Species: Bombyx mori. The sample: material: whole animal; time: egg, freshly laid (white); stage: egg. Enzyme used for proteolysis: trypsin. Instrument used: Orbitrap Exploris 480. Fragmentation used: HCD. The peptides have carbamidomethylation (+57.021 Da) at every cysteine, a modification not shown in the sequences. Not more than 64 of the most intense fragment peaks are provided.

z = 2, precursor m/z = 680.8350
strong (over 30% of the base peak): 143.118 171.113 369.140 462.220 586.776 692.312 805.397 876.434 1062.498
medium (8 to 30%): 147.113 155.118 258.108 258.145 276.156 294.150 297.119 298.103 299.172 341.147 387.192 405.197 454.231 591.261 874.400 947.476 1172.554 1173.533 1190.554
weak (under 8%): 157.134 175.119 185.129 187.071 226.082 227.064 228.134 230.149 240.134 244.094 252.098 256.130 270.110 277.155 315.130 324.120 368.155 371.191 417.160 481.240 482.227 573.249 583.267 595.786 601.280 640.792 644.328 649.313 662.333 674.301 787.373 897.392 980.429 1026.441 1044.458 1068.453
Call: AVQN[+0.9840]AAITEGEEK
Estimated probability: 99%
Modifications: deamidation on N4
Precursor error: +2.7 ppm
Backbone bonds with an ion: 11 of 12
From protein: Nucleosome assembly protein (692892, A0A8R2DN66)
Organism: Bombyx mori
Stretches of unproven order: A1-V2
Fragment ions:
143.118,a2
147.113,y1
157.134,int. AI-CO
171.113,b2
185.129,int. AI
187.071,int. N[+0.9840]A
228.134,int. VQ
244.094,int. QN[+0.9840]
258.108,int. N[+0.9840]AA
258.145,y2-H2O
276.156,y2
299.172,b3
315.130,int. QN[+0.9840]A
371.191,int. N[+0.9840]AAI
387.192,y3-H2O
405.197,y3
417.160,int. TEGE
462.220,y4
573.249,y5-H2O
586.776,y11-H2O++
591.261,y5
595.786,y11++
674.301,y6-H2O
692.312,y6
805.397,y7
876.434,y8
947.476,y9
1062.498,y10
1172.554,y11-H2O
1173.533,y11-NH3
1190.554,y11